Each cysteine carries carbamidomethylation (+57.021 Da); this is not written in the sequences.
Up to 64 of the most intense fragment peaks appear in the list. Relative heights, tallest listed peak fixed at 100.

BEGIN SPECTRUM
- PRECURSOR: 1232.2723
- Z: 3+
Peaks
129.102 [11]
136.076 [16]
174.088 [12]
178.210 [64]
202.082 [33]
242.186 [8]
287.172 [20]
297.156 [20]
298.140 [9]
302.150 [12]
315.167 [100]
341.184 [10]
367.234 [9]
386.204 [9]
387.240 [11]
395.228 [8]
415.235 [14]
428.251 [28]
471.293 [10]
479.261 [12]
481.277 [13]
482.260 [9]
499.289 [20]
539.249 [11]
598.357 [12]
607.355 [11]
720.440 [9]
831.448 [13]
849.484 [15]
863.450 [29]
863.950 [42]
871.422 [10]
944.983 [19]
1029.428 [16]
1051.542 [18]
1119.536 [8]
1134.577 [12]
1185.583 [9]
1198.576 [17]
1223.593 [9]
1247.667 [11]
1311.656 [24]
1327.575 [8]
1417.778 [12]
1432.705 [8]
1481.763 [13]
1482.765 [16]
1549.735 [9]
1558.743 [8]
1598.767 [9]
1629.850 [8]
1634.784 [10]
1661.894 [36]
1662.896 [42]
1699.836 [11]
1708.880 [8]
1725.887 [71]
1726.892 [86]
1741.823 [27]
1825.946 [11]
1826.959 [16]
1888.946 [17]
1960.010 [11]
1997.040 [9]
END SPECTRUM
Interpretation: NSLLAVENSQEEGYVTAYPFGILM[Oxidation]SDEIKNAFK isolated at M+1 - high
PTMs: oxidation on M24
Share of listed intensity explained: 76%
Bond coverage: 17 of 32
Precursor neutral mass: 3693.795 Da (M+1 peak)
Order not fixed by the main ion series: N1-S2, E7-E11, E12-T16, P19-F20, G21-I22, S25-D26, N30-K33
What each peak is: 129.102 (y1-H2O), 136.076 (imm. Y), 174.088 (a2), 202.082 (b2), 242.186 (internal IK), 287.172 (a3), 297.156 (b3-H2O), 298.140 (b3-NH3), 302.150 (internal PFG), 315.167 (b3), 415.235 (internal PFGI), 428.251 (b4), 471.293 (a5), 479.261 (y4), 481.277 (b5-H2O), 482.260 (b5-NH3), 499.289 (b5), 598.357 (b6), 607.355 (y5), 720.440 (y6), 831.448 (y15-CH4SO++), 849.484 (y7), 863.450 (y15++), 863.950 (y15++ 13C), 944.983 (y16++), 1051.542 (y9), 1134.577 (y10-CH4SO), 1185.583 (b11), 1198.576 (y10), 1247.667 (y11-CH4SO), 1311.656 (y11), 1417.778 (y13-CH4SO), 1481.763 (y13), 1482.765 (y13 13C), 1661.894 (y15-CH4SO), 1662.896 (y15-CH4SO 13C), 1708.880 (y15-NH3), 1725.887 (y15), 1726.892 (y15 13C), 1888.946 (y16), 1960.010 (y17), 1997.040 (y18-CH4SO)

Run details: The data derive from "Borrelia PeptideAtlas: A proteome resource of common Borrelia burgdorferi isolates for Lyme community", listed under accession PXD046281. organism=Borreliella burgdorferi. The sample: run type: fraction series; strain: B31-5A4; extract: total proteome, high pH reversed-phase fractionation; fraction: fraction 7.